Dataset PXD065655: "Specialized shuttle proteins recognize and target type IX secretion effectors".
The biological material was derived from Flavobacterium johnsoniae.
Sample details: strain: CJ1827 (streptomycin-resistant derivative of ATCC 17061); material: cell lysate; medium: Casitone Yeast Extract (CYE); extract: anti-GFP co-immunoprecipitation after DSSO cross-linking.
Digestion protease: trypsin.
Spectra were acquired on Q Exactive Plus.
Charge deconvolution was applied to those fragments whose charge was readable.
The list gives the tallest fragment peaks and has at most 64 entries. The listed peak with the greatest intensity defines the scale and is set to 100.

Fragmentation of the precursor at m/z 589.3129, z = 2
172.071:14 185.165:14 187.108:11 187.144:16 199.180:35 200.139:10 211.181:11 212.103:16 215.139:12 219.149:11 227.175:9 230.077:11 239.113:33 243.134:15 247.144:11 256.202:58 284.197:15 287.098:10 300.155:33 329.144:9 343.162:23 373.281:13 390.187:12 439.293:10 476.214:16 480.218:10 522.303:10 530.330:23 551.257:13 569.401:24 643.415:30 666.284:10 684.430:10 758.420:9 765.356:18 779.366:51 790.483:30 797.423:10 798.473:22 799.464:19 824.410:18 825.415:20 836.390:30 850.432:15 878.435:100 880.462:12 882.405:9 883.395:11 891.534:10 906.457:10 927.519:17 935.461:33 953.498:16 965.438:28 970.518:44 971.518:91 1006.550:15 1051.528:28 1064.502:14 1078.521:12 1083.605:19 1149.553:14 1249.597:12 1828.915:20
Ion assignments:
- 172.07: b2
- 287.10: b3
- 530.33: y4
- 643.42: y5
- 790.48: y6
- 891.53: y7
- 1006.55: y8
Proposed peptides:
#1 GNDTFIILER	highly likely, 90%
PTMs: none
Calculated monoisotopic mass: 1176.6139 Da
Mass error: -2.2 ppm
Explained intensity: 10%
Bonds covered: 5 of 9
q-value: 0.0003
Protein: Alpha-N-arabinofuranosidase (SAMN05444388_11737, A0A1M5VFM2)
Protein positions: 483-492